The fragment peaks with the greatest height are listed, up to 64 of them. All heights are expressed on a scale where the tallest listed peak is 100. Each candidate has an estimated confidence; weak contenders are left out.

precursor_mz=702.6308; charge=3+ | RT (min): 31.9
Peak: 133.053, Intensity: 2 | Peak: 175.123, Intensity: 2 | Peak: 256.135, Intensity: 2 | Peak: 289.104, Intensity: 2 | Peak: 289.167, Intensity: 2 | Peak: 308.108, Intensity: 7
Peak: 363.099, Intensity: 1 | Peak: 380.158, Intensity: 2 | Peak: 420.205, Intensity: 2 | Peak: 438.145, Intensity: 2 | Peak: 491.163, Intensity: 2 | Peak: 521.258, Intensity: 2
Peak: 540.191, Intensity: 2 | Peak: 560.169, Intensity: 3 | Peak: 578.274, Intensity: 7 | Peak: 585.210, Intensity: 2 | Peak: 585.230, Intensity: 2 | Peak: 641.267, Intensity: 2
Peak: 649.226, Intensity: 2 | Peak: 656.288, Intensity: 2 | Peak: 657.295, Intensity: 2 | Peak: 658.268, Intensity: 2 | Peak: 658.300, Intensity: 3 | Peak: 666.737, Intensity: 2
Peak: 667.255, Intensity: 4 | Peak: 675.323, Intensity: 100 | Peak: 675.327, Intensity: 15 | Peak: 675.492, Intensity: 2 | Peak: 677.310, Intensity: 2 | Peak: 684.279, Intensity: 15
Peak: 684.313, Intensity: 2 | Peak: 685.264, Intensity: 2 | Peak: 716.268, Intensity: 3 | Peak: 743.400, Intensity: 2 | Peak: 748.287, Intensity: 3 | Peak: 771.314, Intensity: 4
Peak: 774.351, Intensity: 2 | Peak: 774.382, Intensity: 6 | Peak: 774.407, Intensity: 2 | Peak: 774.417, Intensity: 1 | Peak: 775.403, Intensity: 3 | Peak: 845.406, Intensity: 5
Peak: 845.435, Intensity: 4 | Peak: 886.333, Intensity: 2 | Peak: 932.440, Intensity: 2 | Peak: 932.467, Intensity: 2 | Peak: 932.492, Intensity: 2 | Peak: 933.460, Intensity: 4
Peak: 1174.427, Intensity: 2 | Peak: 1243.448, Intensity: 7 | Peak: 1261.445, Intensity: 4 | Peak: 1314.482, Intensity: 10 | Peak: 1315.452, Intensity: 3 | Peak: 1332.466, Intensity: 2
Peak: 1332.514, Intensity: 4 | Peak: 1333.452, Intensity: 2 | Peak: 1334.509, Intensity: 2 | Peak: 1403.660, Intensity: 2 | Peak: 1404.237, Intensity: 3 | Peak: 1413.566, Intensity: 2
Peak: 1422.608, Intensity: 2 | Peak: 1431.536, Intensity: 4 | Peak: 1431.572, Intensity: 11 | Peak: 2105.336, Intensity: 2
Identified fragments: 675.323 y6, 684.279 b5, 1431.572 b12, 1314.482 b11-H2O, 578.274 y5, 1243.448 b10-H2O, 308.108 b2, 774.382 y7, 1332.514 b11, 845.435 y8, 1261.445 b10, 771.314 b6, 667.255 b5-NH3, 1315.452 b11-NH3, 658.300 y6-NH3, 420.205 y3, 585.210 b4, 656.288 a5, 932.467 y9, 1174.427 b9, 1413.566 b12-H2O, 438.145 C[Carbamidomethyl]YN internal, 1422.608 y13, 886.333 b7, 289.167 y2, 521.258 y4, 363.099 SDC[Carbamidomethyl] internal
Likeliest peptide: FC[Carbamidomethyl]YNVSDC[Carbamidomethyl]QSAVPGTMNR, 99%
Modifications: carbamidomethylation on C2 and carbamidomethylation on C8
Formula: C86H132N26O30S3
Explained intensity: 69%
Bond coverage: 13 of 17
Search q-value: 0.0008
Precursor neutral mass: 2104.871 Da

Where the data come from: Biological source: Mus musculus. Digestion protease: trypsin. Spectra were acquired on TripleTOF 5600.